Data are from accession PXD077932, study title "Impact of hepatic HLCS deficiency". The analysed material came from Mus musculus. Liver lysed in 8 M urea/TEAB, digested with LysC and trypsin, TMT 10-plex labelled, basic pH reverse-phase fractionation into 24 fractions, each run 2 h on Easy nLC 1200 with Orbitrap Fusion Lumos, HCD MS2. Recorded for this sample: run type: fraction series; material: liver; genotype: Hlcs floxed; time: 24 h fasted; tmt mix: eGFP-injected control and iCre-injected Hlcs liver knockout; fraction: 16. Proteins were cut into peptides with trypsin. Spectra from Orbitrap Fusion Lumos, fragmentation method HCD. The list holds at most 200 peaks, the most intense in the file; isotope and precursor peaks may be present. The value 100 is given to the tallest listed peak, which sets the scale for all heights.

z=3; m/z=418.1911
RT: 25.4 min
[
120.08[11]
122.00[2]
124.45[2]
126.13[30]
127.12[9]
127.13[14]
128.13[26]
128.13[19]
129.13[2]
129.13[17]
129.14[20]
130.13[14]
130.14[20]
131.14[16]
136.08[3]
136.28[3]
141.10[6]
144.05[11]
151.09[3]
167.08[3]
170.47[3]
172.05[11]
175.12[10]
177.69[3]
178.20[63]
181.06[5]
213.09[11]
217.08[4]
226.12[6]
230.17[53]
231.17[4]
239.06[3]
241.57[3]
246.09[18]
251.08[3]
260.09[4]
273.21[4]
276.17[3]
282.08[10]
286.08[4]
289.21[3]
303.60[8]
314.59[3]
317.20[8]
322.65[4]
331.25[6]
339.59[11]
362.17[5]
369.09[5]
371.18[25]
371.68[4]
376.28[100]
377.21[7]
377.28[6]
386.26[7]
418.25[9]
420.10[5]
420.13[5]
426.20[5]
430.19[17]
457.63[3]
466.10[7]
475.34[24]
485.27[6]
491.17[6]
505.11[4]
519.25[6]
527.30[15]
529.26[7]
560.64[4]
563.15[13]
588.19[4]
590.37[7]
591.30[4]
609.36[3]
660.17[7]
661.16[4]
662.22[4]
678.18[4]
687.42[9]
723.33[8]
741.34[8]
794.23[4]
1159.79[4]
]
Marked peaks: no assignments
Possible sequences: no peptide assigned
Measured neutral mass: 1251.551 Da